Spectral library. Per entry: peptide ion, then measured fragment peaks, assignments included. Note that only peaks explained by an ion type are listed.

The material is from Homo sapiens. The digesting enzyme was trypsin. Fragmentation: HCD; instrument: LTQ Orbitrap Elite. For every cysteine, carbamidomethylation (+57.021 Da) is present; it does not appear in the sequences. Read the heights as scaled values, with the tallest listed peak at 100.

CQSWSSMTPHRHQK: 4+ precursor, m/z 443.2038
* 129.102 ... 93.7 [y1-H2O]
* 130.085 ... 22.8 [y1-NH3]
* 133.043 ... 37.3 [a1]
* 147.112 ... 36.6 [y1]
* 159.091 ... 32.9 [imm(W)]
* 258.143 ... 15.7 [y2-NH3]
* 289.096 ... 46.9 [b2]
* 353.198 ... 34.2 [y5++]
* 358.115 ... 16.3 [b3-H2O]
* 376.128 ... 34.6 [b3]
* 401.726 ... 100.0 [y6++]
* 412.232 ... 15.0 [y3]
* 452.249 ... 48.4 [y7++]
* 508.758 ... 15.1 [y8-H2O++]
* 517.765 ... 31.7 [y8++]
* 561.285 ... 74.4 [y9++]
* 568.328 ... 18.4 [y4]
* 604.796 ... 37.2 [y10++]
* 705.386 ... 35.7 [y5]
* 802.442 ... 95.9 [y6]
Reliability: very high

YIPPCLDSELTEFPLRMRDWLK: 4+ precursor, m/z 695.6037
* 120.080 ... 14.5 [imm(F)]
* 136.075 ... 87.5 [imm(Y)]
* 249.159 ... 77.2 [a2]
* 258.089 ... 14.8 [int(PC)]
* 446.277 ... 9.5 [y3]
* 607.842 ... 12.8 [y9++]
* 670.291 ... 20.2 [int(PPCLDS)]
* 681.375 ... 47.2 [y10++]
* 745.894 ... 23.5 [y11++]
* 787.415 ... 11.5 [y12-H2O++]
* 796.420 ... 100.0 [y12++]
* 802.732 ... 17.8 [y19+++]
* 803.065 ... 30.2 [y19+++ iso1]
* 835.097 ... 67.1 [y20+++]
* 852.959 ... 39.4 [y13++]
* 961.014 ... 15.5 [y15++]
* 1018.531 ... 14.1 [y16++]
* 1075.065 ... 16.6 [y17++]
* 1203.609 ... 9.9 [y19++]
* 1204.102 ... 19.4 [y19++ iso1]
Reliability: very high

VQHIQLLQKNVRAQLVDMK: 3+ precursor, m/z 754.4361
* 129.102 ... 47.8 [y1-H2O]
* 130.086 ... 23.0 [y1-NH3]
* 147.113 ... 47.2 [y1]
* 211.107 ... 11.4 [b2-NH3]
* 223.155 ... 27.1 [int(HI-CO)]
* 228.134 ... 21.0 [b2]
* 242.151 ... 10.5 [int(IQ)]
* 251.150 ... 23.4 [int(HI)]
* 278.153 ... 100.0 [y2]
* 355.234 ... 10.2 [int(IQL)]
* 365.193 ... 86.5 [b3]
* 379.208 ... 9.7 [int(QHI)]
* 393.181 ... 22.2 [y3]
* 450.282 ... 8.2 [a4]
* 478.278 ... 21.2 [b4]
* 606.332 ... 13.1 [b5]
* 678.726 ... 55.8 [y17+++]
* 715.409 ... 15.9 [y12++]
* 719.419 ... 16.9 [b6]
* 771.948 ... 21.2 [y13++]
* 828.490 ... 23.0 [y14++]
* 883.518 ... 10.4 [y15-H2O++]
* 884.005 ... 28.6 [y15-NH3++]
* 885.522 ... 9.1 [b15++]
* 892.517 ... 51.9 [y15++]
* 949.057 ... 40.4 [y16++]
* 992.577 ... 56.9 [b17++]
* 1009.077 ... 9.4 [y17-NH3++]
* 1017.586 ... 41.3 [y17++]
Reliability: very high

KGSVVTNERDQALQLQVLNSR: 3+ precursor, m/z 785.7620
* 175.117 ... 6.5 [y1]
* 273.153 ... 6.4 [b3]
* 344.227 ... 7.0 [a4]
* 372.222 ... 10.6 [b4]
* 489.274 ... 9.4 [y4]
* 543.778 ... 8.2 [b10++]
* 643.328 ... 8.7 [b12++]
* 716.404 ... 18.1 [y6]
* 779.762 ... 10.2 [parent-H2O+++]
* 780.087 ... 24.7 [parent-NH3+++]
* 829.483 ... 20.5 [y7]
* 892.483 ... 13.3 [y15++]
* 942.997 ... 47.3 [y16++]
* 957.545 ... 16.0 [y8]
* 992.532 ... 68.9 [y17++]
* 1042.064 ... 16.4 [y18++]
* 1070.623 ... 14.3 [y9]
* 1085.586 ... 25.8 [y19++]
* 1114.099 ... 100.0 [y20++]
Reliability: very high